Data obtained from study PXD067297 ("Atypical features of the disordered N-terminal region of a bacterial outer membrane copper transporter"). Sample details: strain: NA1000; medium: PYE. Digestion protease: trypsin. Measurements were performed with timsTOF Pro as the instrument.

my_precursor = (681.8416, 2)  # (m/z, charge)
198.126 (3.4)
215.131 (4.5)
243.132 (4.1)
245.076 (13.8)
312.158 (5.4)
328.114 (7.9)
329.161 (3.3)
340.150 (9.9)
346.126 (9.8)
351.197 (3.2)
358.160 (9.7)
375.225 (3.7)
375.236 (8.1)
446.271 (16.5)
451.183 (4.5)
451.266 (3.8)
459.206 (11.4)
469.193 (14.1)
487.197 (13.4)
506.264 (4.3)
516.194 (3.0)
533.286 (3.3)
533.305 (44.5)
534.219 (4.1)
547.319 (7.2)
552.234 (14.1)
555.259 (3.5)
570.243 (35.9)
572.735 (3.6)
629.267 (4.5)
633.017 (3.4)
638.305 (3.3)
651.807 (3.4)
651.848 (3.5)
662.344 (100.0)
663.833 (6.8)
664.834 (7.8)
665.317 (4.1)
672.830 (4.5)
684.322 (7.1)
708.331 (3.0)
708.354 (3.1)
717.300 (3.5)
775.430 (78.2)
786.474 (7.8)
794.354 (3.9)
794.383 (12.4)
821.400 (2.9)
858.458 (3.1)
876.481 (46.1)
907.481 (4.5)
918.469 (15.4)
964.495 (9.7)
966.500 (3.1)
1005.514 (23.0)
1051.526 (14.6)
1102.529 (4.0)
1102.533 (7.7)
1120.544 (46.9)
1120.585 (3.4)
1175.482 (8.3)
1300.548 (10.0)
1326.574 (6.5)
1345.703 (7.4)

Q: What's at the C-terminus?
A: That is arginine (R).

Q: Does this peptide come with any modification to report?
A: No, none.

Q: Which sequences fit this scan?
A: EIDETIESAISR
ID confidence: 99%

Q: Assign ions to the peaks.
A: b2 243.132; internal DE 245.076; internal DET-H2O 328.114; b3-H2O 340.150; internal DET 346.126; b3 358.160; y3 375.236; y4 446.271; a4 459.206; b4-H2O 469.193; b4 487.197; y5 533.305; b5-H2O 570.243; y6 662.344; prec-H2O^2+ 672.830; y7 775.430; y8-H2O 858.458; y8 876.481; y9 1005.514; y10-H2O 1102.533; y10 1120.544

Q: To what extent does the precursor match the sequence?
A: Compared with the calculated m/z (681.8410), the error amounts to +0.9 ppm.